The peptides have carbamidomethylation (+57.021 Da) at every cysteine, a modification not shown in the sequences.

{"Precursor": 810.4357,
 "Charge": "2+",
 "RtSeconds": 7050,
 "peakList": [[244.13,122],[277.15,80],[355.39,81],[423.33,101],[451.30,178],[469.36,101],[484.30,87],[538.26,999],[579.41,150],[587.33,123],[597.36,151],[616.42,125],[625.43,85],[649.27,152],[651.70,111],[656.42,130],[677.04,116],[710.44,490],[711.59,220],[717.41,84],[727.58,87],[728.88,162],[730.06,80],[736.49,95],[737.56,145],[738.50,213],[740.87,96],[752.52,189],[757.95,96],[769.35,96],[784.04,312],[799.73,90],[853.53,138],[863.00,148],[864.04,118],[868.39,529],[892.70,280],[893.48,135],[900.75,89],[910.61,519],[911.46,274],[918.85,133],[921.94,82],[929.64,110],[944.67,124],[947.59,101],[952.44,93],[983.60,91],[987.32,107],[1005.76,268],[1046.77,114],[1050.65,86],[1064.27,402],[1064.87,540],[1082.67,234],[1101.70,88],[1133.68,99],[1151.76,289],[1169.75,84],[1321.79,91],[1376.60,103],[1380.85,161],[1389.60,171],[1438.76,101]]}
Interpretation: [Formyl]-VLLDQLGTTISFER 90%
Precursor error: +0.1 ppm | Share of listed intensity explained: 41% | Bonds covered: 7 of 13 | Protein match: Apolipoprotein B-100 (APOB, P04114) | Taxon: Homo sapiens | Precursor neutral mass: 1618.857 Da
Peak annotations: 538.26 (y4) | 752.52 (y6) | 853.53 (y7) | 910.61 (y8) | 469.36 (b4) | 597.36 (b5) | 710.44 (b6) | 868.39 (b8) | 1082.67 (b10) | 1169.75 (b11) | 1133.68 (y10-18) | 579.41 (b5-18) | 451.30 (y3 or b4-18) | 1151.76 (y10 or b11-18) | 711.59 (b6 isotope) | 911.46 (y8 isotope)

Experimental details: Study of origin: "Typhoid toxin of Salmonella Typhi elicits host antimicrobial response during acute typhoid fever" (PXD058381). Organism: Homo sapiens. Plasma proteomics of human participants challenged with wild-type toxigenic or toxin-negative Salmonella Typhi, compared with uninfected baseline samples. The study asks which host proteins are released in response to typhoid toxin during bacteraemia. Recorded for this sample: material: blood plasma, immunodepleted of 14 abundant proteins. Proteins were proteolysed with trypsin. Fragment spectra were generated by CID and measured on LTQ Orbitrap Elite. Expect fragment mass errors of up to 0.5 m/z.